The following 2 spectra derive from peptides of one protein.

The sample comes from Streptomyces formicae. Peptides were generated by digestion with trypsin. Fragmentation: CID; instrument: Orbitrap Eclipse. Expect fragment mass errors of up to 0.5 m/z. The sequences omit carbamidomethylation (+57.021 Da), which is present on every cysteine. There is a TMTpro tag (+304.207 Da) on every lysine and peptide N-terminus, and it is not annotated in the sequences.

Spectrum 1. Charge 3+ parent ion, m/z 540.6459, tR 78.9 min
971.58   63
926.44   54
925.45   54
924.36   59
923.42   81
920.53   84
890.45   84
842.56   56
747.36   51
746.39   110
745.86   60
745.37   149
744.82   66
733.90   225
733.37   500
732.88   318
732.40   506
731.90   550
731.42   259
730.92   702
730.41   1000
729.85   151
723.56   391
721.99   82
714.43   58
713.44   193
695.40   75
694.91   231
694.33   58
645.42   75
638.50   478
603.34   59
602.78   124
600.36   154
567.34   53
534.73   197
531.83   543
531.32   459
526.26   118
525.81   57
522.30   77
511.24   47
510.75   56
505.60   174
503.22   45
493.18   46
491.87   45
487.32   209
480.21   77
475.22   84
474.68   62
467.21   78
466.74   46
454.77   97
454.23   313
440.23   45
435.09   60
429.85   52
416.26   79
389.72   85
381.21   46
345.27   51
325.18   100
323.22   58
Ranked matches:
1. GMREELLAALGR 99%
Annotated peaks: y3 = 345.27, y4 = 416.26, y5 = 487.32, y6 = 600.36, y7 = 713.44, y8 = 842.56, y9 = 971.58, b2 = 493.18, b3²⁺ = 325.18, b4²⁺ = 389.72, b5²⁺ = 454.23, b6²⁺ = 510.75, b7²⁺ = 567.34, b8²⁺ = 602.78, b9²⁺ = 638.50, b10²⁺ = 694.91, b11²⁺ = 723.56, b2-H2O = 475.22, b5-NH3 = 890.45, precursor-H2O³⁺ = 534.73, y7 iso1 = 714.43

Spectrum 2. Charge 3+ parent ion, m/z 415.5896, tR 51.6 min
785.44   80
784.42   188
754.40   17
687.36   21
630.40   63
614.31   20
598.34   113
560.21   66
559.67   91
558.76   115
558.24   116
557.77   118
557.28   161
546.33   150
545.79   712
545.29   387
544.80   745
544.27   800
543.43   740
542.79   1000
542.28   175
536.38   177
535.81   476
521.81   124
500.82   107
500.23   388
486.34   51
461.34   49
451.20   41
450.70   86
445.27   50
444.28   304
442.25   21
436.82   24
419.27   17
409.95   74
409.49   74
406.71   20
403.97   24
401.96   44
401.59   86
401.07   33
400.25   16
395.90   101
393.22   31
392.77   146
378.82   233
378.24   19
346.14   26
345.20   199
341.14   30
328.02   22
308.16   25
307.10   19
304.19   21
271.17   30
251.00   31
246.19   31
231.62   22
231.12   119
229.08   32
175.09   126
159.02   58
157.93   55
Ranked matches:
1. RPGWVVAR 99%
Annotated peaks: y1 = 175.09, y2 = 246.19, y3 = 345.20, y4 = 444.28, y5 = 630.40, y6 = 687.36, y7 = 784.42, b1 = 461.34, b1²⁺ = 231.12, b3²⁺ = 308.16, b4²⁺ = 401.59, b5²⁺ = 450.70, b6²⁺ = 500.23, b7²⁺ = 535.81, y2-NH3 = 229.08, b3-NH3 = 598.34, W immonium = 159.02, y4 iso1 = 445.27, y7 iso1 = 785.44

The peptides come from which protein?
Uroporphyrinogen-III synthase / response regulator (KY5_3114c, A0A291Q926).

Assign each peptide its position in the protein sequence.
GMREELLAALGR (227-238), RPGWVVAR (323-330).

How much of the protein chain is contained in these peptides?
20 of 386 residues; coverage 5%.